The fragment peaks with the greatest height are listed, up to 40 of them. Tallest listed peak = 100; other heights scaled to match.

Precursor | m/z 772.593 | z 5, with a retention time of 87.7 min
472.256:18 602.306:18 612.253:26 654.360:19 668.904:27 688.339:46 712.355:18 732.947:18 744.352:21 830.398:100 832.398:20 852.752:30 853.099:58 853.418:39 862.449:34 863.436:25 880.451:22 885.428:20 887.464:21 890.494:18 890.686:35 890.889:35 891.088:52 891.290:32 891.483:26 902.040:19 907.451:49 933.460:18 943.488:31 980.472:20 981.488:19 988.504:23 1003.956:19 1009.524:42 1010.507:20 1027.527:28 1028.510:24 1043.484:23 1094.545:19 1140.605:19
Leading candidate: ENVVRPANFIYPLFIHEEDFEVEIKPMPGC[Carbamidomethyl]LR, 0.60; or something unlisted, 0.40
Peak assignments: y5 602.306, y7 830.398, y21^3+ 852.752, b8-H2O 862.449, b8-NH3 863.436, b8 880.451, b9-H2O 1009.524, b25^3+ 1010.507, b9 1027.527, y17^2+ 1043.484, b10 1140.605

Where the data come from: The sample was taken from Ectocarpus siliculosus. Sample conditions: strain: Ec32; material: histones from isolated nuclei; extract: acid-extracted histones, SDS-PAGE gel band, protease digest. The digesting enzyme was trypsin. Fragmentation: HCD; instrument: Q Exactive HF-X.